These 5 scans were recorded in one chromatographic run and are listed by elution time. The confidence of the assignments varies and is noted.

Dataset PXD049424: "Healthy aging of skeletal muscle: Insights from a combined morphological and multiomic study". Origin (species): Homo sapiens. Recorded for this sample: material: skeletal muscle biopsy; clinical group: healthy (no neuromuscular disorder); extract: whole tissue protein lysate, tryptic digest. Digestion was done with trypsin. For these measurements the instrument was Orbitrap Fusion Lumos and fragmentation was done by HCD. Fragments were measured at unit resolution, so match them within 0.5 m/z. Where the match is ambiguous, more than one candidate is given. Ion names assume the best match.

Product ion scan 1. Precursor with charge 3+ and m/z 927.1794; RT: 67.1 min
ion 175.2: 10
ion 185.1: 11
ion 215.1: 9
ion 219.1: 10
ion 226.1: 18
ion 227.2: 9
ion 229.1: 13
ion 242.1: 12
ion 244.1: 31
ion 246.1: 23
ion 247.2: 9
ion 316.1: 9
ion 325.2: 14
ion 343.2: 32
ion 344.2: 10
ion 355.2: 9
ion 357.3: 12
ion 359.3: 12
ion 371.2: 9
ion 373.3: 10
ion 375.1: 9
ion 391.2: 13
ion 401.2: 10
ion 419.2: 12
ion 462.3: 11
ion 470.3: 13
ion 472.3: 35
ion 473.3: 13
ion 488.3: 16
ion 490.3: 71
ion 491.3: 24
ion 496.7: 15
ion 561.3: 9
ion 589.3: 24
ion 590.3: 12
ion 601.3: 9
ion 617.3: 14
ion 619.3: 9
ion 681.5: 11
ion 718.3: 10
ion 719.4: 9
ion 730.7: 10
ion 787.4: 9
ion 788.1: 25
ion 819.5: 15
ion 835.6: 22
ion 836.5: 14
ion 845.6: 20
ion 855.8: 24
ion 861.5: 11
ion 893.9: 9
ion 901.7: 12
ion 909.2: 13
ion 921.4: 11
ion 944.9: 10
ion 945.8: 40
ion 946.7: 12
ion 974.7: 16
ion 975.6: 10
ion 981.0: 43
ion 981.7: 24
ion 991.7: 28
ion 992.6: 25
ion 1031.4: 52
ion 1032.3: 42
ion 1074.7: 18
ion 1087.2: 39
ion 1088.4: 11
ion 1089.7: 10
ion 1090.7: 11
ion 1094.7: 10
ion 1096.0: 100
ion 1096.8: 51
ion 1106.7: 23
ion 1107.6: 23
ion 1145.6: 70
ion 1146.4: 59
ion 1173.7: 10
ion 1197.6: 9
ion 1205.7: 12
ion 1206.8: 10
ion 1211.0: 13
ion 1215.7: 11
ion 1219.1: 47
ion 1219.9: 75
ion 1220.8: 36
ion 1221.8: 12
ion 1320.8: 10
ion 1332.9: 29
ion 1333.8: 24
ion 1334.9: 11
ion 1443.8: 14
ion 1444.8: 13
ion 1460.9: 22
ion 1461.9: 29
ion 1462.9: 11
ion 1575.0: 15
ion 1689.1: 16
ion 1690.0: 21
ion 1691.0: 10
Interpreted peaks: 215.1 [b2]; 229.1 [y2-17]; 246.1 [y2]; 325.2 [b3-18]; 343.2 [b3]; 359.3 [y3]; 462.3 [a4]; 470.3 [y4-18]; 472.3 [b4-18]; 488.3 [y4]; 490.3 [b4]; 491.3 [b4 M+1]; 589.3 [b5]; 590.3 [b5 M+1]; 788.1 [y14^2+]; 819.5 [b7 or y8-17]; 836.5 [y8]; 845.6 [y15^2+ or b23^3+]; 921.4 [precursor-18^3+]; 945.8 [y17^2+]; 981.0 [y18^2+]; 992.6 [y9]; 1031.4 [y19^2+]; 1087.2 [y20-18^2+]; 1090.7 [b10 or y10-17]; 1096.0 [y20^2+]; 1107.6 [y10]; 1145.6 [y21^2+]; 1205.7 [b11]; 1206.8 [b11 M+1]; 1219.1 [y22^2+]; 1443.8 [y13-18]; 1444.8 [y13-18 M+1]; 1461.9 [y13]; 1462.9 [y13 M+1]; 1575.0 [y14]; 1690.0 [y15]; 1691.0 [y15 M+1]
Matches: {"VDKFVETASIDIQIIDRPGPPQ(+0.98)IVK": 0.90, "VDKFVETASIDIQ(+0.98)IIDRPGPPQIVK": 0.05}
Too few site-determining ions to place the modification firmly.
Calculated mass: 2778.5167 Da
Matched intensity: 49%
Bonds covered: 16 of 24
Protein: Myosin-binding protein C, slow-type (MYBPC1, Q00872)
Taxon: Homo sapiens

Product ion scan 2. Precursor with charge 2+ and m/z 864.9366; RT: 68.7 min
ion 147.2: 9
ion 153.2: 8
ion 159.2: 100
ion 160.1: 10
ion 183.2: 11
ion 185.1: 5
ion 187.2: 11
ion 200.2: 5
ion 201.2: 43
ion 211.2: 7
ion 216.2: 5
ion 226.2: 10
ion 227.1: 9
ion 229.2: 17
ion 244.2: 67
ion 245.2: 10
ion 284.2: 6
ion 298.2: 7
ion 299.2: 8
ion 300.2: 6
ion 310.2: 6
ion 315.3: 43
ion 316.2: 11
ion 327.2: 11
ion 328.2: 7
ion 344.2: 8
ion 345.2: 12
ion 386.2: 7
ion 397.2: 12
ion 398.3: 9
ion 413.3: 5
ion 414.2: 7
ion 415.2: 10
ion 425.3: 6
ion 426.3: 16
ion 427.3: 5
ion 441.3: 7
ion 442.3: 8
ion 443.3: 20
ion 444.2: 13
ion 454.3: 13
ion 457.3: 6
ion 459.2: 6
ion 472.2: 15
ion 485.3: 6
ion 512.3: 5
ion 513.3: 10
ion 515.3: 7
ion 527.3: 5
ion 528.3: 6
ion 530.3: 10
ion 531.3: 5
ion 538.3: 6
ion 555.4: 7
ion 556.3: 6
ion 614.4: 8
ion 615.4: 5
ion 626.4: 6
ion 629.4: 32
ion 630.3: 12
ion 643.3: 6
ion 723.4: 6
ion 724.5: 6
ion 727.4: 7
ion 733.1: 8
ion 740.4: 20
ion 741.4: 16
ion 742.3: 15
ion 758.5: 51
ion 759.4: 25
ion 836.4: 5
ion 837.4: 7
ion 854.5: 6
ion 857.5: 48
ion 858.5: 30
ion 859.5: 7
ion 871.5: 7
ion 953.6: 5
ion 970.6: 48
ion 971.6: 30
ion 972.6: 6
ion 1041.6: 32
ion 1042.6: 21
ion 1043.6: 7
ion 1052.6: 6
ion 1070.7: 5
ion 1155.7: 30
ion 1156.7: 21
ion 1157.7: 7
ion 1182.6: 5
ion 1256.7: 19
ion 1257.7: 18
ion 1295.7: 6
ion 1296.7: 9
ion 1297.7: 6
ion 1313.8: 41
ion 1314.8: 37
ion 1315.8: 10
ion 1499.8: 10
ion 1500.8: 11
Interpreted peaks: 147.2 [y1]; 159.2 [immonium W]; 201.2 [a2]; 211.2 [b2-18]; 226.2 [y2-18]; 229.2 [b2]; 244.2 [y2]; 298.2 [y3-17]; 315.3 [y3]; 397.2 [b3-18]; 415.2 [b3]; 425.3 [y4-18]; 426.3 [y4-17]; 427.3 [y4-17 M+1]; 443.3 [y4]; 454.3 [b4-18]; 472.2 [b4]; 555.4 [b5-18]; 629.4 [y5]; 630.3 [y5 M+1]; 740.4 [y6-18]; 758.5 [y6]; 759.4 [b7]; 854.5 [b8-18]; 857.5 [y7]; 858.5 [y7 M+1]; 970.6 [y8]; 1041.6 [y9]; 1042.6 [y9 M+1]; 1156.7 [y10]; 1157.7 [y10 M+1]; 1257.7 [y11]; 1296.7 [y12-18]; 1314.8 [y12]; 1315.8 [y12 M+1]; 1500.8 [y13]
Matches: {"EVWGTN(+0.98)ALVEWQAPK": 0.70, "EVWGTNALVEWQ(+0.98)APK": 0.25}
Too few site-determining ions to place the modification firmly.
Protein: Myosin-binding protein C, fast-type (MYBPC2, Q14324)
Taxon: Homo sapiens

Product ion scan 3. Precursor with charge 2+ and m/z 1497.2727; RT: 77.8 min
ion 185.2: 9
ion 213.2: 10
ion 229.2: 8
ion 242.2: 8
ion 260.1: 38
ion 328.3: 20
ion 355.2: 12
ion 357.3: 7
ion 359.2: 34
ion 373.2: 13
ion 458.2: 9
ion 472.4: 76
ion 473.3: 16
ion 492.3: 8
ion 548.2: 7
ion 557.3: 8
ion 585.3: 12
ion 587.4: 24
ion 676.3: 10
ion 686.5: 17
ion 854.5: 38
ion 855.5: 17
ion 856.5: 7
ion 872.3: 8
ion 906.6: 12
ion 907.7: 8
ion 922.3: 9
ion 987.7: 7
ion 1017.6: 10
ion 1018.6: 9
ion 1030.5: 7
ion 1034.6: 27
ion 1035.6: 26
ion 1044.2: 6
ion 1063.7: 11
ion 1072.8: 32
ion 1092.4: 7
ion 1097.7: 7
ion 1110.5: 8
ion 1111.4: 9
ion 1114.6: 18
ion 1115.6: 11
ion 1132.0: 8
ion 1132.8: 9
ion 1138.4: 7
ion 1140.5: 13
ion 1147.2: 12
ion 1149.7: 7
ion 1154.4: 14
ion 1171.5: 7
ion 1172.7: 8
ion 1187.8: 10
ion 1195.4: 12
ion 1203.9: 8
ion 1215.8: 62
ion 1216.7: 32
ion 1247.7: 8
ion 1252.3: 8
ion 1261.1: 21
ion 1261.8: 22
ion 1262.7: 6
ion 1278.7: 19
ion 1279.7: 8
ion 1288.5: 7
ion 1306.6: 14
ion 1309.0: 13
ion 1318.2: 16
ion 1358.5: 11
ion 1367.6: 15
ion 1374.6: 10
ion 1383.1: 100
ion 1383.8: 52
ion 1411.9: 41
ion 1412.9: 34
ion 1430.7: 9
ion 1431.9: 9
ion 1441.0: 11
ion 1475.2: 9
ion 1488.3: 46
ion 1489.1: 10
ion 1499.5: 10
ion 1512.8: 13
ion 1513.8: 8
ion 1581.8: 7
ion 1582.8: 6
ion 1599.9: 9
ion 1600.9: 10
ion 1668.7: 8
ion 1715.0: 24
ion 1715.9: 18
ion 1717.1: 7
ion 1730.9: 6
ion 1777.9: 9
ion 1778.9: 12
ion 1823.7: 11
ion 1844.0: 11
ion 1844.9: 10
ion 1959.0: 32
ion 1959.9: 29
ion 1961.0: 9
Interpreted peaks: 229.2 [b2]; 242.2 [y2-18]; 260.1 [y2]; 355.2 [b4-18]; 359.2 [y3]; 373.2 [b4]; 458.2 [a5]; 472.4 [y4]; 473.3 [y4 M+1]; 557.3 [a6]; 585.3 [b6]; 587.4 [y5]; 686.5 [y6]; 854.5 [b8]; 855.5 [b8 M+1]; 906.6 [y8]; 907.7 [y8 M+1]; 1017.6 [y9-18]; 1035.6 [y9]; 1097.7 [b10-17]; 1114.6 [b10]; 1115.6 [b10 M+1]; 1215.8 [b11]; 1216.7 [b11 M+1]; 1261.8 [b23^2+ or y11-18]; 1279.7 [y11]; 1318.2 [b24^2+]; 1383.1 [y25^2+]; 1411.9 [b13]; 1412.9 [b13 M+1]; 1431.9 [y26-18^2+]; 1441.0 [y26^2+]; 1488.3 [precursor-18^2+]; 1512.8 [b14]; 1513.8 [b14 M+1]; 1581.8 [b15-18]; 1599.9 [b15]; 1600.9 [b15 M+1]; 1715.0 [b16]; 1715.9 [b16 M+1]; 1778.9 [y16]; 1844.0 [b17]; 1844.9 [b17 M+1]; 1959.0 [b18]; 1959.9 [b18 M+1]
Matches: {"IDGSLVIRPYTPVTSDEDQ(+0.98)GYVDLVIK": 0.75, "IDGSLVIRPYTPVTSDEDQGYVDLVIK selected as M+1": 0.05, "anything else": 0.20}
The 1 Da shift has two readings: isotope or deamidation.

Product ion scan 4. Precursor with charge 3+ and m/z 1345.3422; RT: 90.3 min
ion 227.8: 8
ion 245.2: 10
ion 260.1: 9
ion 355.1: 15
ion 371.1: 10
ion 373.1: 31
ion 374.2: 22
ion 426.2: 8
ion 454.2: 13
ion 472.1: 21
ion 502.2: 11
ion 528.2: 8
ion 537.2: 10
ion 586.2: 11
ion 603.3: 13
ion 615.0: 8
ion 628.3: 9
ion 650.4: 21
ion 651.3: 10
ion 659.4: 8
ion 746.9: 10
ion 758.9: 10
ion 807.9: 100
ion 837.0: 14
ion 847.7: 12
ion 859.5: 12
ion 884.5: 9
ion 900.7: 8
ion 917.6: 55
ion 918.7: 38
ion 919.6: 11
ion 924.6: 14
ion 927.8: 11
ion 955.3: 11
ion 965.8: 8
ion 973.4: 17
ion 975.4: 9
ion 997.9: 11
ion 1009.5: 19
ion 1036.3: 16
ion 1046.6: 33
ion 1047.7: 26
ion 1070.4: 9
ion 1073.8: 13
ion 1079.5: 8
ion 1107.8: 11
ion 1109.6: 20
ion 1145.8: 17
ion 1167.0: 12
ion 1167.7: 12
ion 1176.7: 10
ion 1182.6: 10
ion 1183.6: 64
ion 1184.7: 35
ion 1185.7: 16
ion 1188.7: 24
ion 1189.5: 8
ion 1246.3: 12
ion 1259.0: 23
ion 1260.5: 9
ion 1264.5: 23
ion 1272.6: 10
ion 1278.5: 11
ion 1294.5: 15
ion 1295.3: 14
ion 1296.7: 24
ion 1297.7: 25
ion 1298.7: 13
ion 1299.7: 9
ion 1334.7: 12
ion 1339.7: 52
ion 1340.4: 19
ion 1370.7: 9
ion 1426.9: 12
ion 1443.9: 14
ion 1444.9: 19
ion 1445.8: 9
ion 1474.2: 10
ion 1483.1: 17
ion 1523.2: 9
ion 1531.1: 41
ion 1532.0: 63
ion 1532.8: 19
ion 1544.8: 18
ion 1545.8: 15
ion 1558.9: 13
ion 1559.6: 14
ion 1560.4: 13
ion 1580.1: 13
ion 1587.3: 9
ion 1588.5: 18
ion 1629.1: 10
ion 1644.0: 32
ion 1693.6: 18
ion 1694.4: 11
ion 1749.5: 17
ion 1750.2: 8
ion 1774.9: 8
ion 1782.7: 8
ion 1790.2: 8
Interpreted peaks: 260.1 [y2]; 355.1 [b3-18]; 373.1 [b3]; 454.2 [b4-18]; 472.1 [b4]; 537.2 [y4]; 586.2 [b5-17]; 603.3 [b5]; 650.4 [y5]; 651.3 [y5 M+1]; 917.6 [y8]; 918.7 [y8 M+1]; 973.4 [b8]; 1046.6 [y9]; 1047.7 [y9 M+1]; 1070.4 [b9]; 1183.6 [y10]; 1184.7 [y10 M+1]; 1188.7 [b20^2+]; 1278.5 [b11-17]; 1296.7 [y11]; 1297.7 [y11 M+1]; 1443.9 [y12]; 1531.1 [y26^2+]; 1544.8 [y13]; 1545.8 [y13 M+1]; 1558.9 [b26^2+]
Matches: {"EDQVMQQNPPKFDKIEDMAMLTFLHEPAVLYNLK selected as M+1": 0.55, "anything else": 0.45}

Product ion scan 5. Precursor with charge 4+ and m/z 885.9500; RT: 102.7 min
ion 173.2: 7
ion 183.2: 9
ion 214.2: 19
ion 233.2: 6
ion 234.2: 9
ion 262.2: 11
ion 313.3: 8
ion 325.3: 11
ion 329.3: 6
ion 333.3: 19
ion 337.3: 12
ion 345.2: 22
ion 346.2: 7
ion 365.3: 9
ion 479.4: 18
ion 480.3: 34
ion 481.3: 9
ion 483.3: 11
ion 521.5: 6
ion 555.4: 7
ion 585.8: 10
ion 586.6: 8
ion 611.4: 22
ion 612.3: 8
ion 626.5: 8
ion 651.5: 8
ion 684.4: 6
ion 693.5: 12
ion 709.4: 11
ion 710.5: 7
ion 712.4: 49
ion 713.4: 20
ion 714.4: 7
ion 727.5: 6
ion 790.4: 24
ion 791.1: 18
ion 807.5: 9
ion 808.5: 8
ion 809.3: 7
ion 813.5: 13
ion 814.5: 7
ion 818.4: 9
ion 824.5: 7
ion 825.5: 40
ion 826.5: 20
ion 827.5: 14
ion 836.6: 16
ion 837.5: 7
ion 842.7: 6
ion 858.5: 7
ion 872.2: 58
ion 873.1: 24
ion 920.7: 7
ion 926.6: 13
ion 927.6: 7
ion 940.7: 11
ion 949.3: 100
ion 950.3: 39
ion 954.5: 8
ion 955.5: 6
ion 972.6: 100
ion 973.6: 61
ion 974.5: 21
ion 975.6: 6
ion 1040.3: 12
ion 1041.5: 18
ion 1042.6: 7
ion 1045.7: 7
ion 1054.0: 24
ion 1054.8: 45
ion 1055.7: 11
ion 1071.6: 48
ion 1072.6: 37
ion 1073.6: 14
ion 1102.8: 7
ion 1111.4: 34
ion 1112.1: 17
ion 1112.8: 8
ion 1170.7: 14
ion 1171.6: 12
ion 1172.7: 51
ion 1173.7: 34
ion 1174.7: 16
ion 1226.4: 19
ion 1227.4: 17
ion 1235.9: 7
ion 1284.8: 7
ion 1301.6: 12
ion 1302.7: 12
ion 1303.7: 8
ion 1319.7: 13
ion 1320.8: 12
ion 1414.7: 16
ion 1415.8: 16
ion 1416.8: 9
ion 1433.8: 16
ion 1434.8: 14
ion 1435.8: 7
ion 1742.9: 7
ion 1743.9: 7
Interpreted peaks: 214.2 [b2]; 313.3 [b3]; 333.3 [y3]; 480.3 [y4]; 481.3 [y4 M+1]; 521.5 [b9^2+]; 555.4 [b5]; 585.8 [b10^2+]; 611.4 [y5]; 612.3 [y5 M+1]; 684.4 [b6]; 709.4 [y19^3+]; 712.4 [y6]; 713.4 [y6 M+1]; 790.4 [b21^3+]; 791.1 [y21^3+]; 807.5 [y7-18]; 813.5 [b7]; 814.5 [b7 M+1]; 825.5 [y7]; 826.5 [y7 M+1]; 836.6 [b14^2+]; 872.2 [b15^2+]; 920.7 [b16^2+]; 926.6 [b8]; 927.6 [b8 M+1]; 949.3 [b17^2+]; 954.5 [y8-18]; 972.6 [y8]; 973.6 [y8 M+1]; 1041.5 [b9]; 1042.6 [b9 M+1]; 1054.0 [b19^2+]; 1071.6 [y9]; 1072.6 [y9 M+1]; 1111.4 [b20^2+]; 1170.7 [b10]; 1171.6 [b10 M+1]; 1172.7 [y10]; 1173.7 [y10 M+1]; 1226.4 [b22-18^2+]; 1301.6 [b11]; 1319.7 [y11]; 1320.8 [y11 M+1]; 1414.7 [b12]; 1433.8 [y12]; 1434.8 [y12 M+1]; 1742.9 [b15]; 1743.9 [b15 M+1]
Matches: {"VNVKNEEIDEMIKEAPGPINFTVFLTMFGEK selected as M+1": 0.75, "VNVKNEEIDEMIKEAPGPIN(+0.98)FTVFLTMFGEK": 0.10, "anything else": 0.15}
The 1 Da shift has two readings: isotope or deamidation.
Protein: Myosin regulatory light chain 2, ventricular/cardiac muscle isoform (MYL2, P10916)
Taxon: Homo sapiens